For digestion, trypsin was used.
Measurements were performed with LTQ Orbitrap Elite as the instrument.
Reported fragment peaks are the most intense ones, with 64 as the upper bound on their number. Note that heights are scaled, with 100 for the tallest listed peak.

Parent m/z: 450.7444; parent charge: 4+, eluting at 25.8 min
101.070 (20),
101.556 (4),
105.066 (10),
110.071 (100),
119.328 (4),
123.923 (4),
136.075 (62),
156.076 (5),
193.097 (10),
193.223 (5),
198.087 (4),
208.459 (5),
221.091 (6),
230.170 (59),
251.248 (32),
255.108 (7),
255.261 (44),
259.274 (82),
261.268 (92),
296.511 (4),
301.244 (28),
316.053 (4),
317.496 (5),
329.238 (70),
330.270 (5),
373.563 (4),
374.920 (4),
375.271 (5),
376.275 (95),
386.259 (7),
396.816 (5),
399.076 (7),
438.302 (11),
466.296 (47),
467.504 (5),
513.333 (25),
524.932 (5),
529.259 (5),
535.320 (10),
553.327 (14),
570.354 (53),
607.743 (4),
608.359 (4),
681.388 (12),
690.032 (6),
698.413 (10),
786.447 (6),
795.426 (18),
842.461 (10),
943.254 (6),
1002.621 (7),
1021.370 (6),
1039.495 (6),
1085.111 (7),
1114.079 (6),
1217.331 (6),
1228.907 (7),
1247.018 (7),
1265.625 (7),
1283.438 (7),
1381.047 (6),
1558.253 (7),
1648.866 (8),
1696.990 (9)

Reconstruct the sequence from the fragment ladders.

With a charge of 4+, the precursor at m/z 450.7444 amounts to 1798.948 Da as a neutral molecule.

y series, reading in from the C-terminus, initial value water plus a proton (19.018):
y1 376.275: +357.257 = K(+229.16)
y2 513.333: +137.058 = H
y3 570.354: +57.021 = G
y4 698.413: +128.059 = Q
y6 842.461: +144.048 = a mass that would fit G + S
From the final y ion to the whole peptide (MH+): 957.49 = an unresolved gap

b ladder, read from the N-terminal end, beginning with a proton (1.007):
b1 329.238: +328.231 = V with the terminal +229.16
b2 466.296: +137.058 = H
b3 553.327: +87.031 = S
b4 681.388: +128.061 = Q
b(n) 795.426: +114.038 = a gap consistent with N, or G + G

Between the cleavages of b 795.426 and y 842.461, by the precursor mass: 163.08 = Y

Putting the steps together: (tmt)-VHSQ[gap 114.038]Y[gap 144.048]QGHK(tmt). This is not a full sequence.

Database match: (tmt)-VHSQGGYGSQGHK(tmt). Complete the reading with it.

114.038 = GG (calculated 114.043)
144.048 = GS (calculated 144.053)
The whole peptide comes to 1798.948 Da, against 1798.948 measured.

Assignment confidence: 0.99
Explained peaks: 110.07 -> imm. H, 376.28 -> y1, 329.24 -> b1, 136.08 -> imm. Y, 230.17 -> tag ion, 570.35 -> y3, 466.30 -> b2, 301.24 -> a1, 513.33 -> y2, 101.07 -> imm. Q, 795.43 -> b6, 553.33 -> b3, 681.39 -> b4, 438.30 -> a2, 842.46 -> y6, 698.41 -> y4, 535.32 -> b3-H2O, 193.10 -> internal GY-CO, 221.09 -> internal GY